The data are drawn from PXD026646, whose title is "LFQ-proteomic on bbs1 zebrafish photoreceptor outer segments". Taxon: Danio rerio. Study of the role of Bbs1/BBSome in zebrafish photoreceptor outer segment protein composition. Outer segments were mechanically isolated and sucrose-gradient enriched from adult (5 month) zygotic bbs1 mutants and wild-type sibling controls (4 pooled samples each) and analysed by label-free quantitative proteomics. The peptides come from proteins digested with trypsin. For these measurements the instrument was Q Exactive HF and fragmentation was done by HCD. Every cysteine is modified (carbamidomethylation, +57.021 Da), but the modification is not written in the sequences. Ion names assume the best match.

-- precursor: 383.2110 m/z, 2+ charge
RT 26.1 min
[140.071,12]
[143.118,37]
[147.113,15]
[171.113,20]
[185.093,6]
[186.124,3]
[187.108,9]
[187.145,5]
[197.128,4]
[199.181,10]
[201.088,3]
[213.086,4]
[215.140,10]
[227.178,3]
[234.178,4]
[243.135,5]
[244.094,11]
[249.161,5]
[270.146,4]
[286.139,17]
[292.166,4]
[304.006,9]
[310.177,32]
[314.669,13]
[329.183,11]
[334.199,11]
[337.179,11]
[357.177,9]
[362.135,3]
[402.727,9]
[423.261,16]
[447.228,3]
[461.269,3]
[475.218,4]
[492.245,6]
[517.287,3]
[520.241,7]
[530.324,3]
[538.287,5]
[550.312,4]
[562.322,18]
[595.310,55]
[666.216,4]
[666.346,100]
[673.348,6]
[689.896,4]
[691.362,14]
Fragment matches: y1 +K at 147.113, y2 +Y at 310.177, y3 +L at 423.261, y4 +D at 538.287, y5 +G at 595.310, y6 +A at 666.346, b2 +VA at 171.113, y2-18 at 292.166, a2 at 143.118, internal-AGD at 244.094, internal-GDL at 286.139, internal-AGDL at 357.177
Top candidate: VAGDLYK
Match probability: 99%
Other contenders: none found
Mass error: +0.8 ppm
Matched intensity: 58%
Protein match: Kinectin 1 (ktn1, E7F049)
Residues: 1177-1183
Species: Danio rerio
Neutral mass: 764.407 Da